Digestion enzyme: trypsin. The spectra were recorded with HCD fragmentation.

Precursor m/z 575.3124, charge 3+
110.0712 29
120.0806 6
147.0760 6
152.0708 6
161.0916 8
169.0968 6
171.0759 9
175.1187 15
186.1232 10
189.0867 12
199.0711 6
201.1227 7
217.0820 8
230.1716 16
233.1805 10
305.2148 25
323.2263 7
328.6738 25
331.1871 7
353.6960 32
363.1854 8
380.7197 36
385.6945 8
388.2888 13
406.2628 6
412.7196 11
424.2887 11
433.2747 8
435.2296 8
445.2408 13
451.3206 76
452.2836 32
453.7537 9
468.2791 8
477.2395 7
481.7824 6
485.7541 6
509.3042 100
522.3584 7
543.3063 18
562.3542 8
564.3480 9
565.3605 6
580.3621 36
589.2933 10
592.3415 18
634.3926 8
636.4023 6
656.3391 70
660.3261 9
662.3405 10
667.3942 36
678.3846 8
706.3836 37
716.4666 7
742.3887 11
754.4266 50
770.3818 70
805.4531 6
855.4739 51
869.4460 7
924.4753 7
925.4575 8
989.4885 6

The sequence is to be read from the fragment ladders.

Precursor (3+) at m/z 575.3124: neutral mass 1722.915 Da.

y series from the C-terminal end, starting value H2O + H+ (19.018):
y1 451.3206: +432.3028 = K(+304.21)
y2 580.3621: +129.0415 = E
y3 667.3942: +87.0321 = S
y4 754.4266: +87.0324 = S
y5 855.4739: +101.0473 = T
Delta (MH+ - last y): 868.45 = a stretch of undetermined residues

b series (read from the N-terminus; start 1.007, a proton):
b1 452.2836: +451.2763 = F with the terminal +304.21
b2 509.3042: +57.0206 = G
b3 656.3391: +147.0349 = M(+15.99)
b4 770.3818: +114.0427 = N
b5 869.4460: +99.0642 = V

Calculated mass 1722.911 Da; matched peptide [TMTpro]-FGM[Oxidation]NVTSSEK[TMTpro].

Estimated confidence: 99%
Marked peaks: 451.3206 [y1] | 580.3621 [y2] | 667.3942 [y3] | 754.4266 [y4] | 855.4739 [y5] | 452.2836 [b1] | 509.3042 [b2] | 656.3391 [b3] | 770.3818 [b4] | 869.4460 [b5] | 562.3542 [y2-18] | 592.3415 [b3-64] | 706.3836 [b4-64] | 805.4531 [b5-64] | 424.2887 [a1] | 742.3887 [a4] | 161.0916 [int TS-28] | 171.0759 [int TS-18] | 189.0867 [int TS] | 199.0711 [int SE-18] | 201.1227 [int VT] | 217.0820 [int SE] | 120.0806 [immonium F] | 305.2148 [intact tag]